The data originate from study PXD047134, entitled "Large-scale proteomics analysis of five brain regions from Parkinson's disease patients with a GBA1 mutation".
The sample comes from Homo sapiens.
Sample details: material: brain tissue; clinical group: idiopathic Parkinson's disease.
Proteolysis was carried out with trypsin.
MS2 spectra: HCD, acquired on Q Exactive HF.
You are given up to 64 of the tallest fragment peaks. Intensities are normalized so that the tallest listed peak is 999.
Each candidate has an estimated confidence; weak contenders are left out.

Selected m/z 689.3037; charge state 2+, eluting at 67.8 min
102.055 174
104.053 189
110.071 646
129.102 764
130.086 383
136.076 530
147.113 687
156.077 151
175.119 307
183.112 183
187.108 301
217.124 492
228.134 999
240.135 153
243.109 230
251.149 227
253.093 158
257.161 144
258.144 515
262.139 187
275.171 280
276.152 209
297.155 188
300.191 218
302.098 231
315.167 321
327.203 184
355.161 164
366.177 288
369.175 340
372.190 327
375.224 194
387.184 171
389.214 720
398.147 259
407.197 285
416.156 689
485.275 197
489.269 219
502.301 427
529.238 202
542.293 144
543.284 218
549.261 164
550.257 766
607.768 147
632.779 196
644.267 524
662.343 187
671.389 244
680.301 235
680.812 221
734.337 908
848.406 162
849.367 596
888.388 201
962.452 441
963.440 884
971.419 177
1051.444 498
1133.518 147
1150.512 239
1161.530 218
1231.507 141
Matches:
* YDHLDPTEMEK | 99%
Modifications: none | Molecular formula: C59H88N14O22S | Theoretical neutral mass: 1376.5918 Da | Bond coverage: 8 of 10 | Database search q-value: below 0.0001 | Protein match: Heat shock 70 kDa protein 4L (HSPA4L, O95757) | Residues: 726-736 | Organism: Homo sapiens | Order not shown by the fragments: P6-E8
Assignments:
147.11 → y1
276.15 → y2
407.20 → y3
734.34 → y6
849.37 → y7
962.45 → y8
550.26 → y9^2
607.77 → y10^2
416.16 → b3
529.24 → b4
644.27 → b5
971.42 → b8
1231.51 → b10
129.10 → y1-18
130.09 → y1-17
258.14 → y2-18
398.15 → b3-18
680.30 → precursor-18^2
251.15 → HL internal
253.09 → DH internal
366.18 → DHL internal
102.06 → imm. E
104.05 → imm. M
110.07 → imm. H
136.08 → imm. Y